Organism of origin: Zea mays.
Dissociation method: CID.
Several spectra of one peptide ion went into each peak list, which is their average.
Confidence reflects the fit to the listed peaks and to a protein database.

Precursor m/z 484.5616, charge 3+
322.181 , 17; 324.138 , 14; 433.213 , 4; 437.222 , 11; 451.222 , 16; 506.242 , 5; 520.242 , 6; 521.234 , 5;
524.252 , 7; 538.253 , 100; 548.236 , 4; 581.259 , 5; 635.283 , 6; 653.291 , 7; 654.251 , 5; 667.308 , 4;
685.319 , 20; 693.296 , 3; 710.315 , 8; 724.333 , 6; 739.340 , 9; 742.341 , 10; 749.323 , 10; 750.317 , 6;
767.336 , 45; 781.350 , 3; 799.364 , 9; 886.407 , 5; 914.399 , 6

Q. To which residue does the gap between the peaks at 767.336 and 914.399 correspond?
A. The gap comes to 147.063. The residue that fits is phenylalanine (F), residue mass 147.068.

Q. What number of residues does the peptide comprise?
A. A total of 12 residues.

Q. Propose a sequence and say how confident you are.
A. WHLSEGGFSEFR (probable)

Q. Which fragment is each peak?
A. 322.181 y2, 451.222 y3, 538.253 y4, 685.319 y5, 742.341 y6, 799.364 y7, 324.138 b2, 437.222 b3, 524.252 b4, 653.291 b5, 710.315 b6, 767.336 b7, 914.399 b8, 433.213 y3-H2O, 520.242 y4-H2O, 667.308 y5-H2O, 724.333 y6-H2O, 781.350 y7-H2O, 506.242 b4-H2O, 635.283 b5-H2O, 749.323 b7-H2O, 739.340 a7, 886.407 a8, 750.317 b7-H2O isotope